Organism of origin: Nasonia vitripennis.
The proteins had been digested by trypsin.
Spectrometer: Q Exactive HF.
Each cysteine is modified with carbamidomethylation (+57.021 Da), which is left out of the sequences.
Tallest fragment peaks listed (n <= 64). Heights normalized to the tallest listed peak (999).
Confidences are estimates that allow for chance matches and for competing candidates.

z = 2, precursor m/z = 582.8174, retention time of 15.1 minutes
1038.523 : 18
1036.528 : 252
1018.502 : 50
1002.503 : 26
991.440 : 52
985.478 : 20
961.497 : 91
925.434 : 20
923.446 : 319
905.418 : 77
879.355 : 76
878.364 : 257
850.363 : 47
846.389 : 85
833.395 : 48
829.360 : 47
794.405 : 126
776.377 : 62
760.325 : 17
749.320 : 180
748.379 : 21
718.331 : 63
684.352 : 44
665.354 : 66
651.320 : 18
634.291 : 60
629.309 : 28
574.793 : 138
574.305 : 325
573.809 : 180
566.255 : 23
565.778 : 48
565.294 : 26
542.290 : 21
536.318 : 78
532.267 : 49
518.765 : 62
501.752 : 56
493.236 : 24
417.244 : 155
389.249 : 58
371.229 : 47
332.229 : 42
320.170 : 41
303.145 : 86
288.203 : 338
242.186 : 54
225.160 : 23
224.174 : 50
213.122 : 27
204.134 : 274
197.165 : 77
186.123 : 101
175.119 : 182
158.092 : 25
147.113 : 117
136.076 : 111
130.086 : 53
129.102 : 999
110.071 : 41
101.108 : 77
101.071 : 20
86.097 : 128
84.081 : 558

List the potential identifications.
{"KLEEEFGKGK": "99%"}

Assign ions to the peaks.
147.113: y1, 204.134: y2, 332.229: y3, 389.249: y4, 536.318: y5, 665.354: y6, 794.405: y7, 923.446: y8, 1036.528: y9, 518.765: y9(2+), 242.186: b2, 371.229: b3, 629.309: b5, 776.377: b6, 833.395: b7, 961.497: b8, 1018.502: b9, 129.102: y1-18, 130.086: y1-17, 186.123: y2-18, 224.174: b2-18, 225.160: b2-17, 101.108: a1, 573.809: parent-18(2+), 574.305: parent-17(2+), 84.081: K-17 immonium, 86.097: L/I immonium

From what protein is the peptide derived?
Uncharacterized protein (A0A7M7H3I1), residues 90 to 99.

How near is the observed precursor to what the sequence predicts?
Calculated m/z: 582.8166; error: +1.4 ppm.

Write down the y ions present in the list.
y1, y2, y3, y4, y5, y6, y7, y8 and y9.

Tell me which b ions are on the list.
b2, b3, b5, b6, b7, b8 and b9.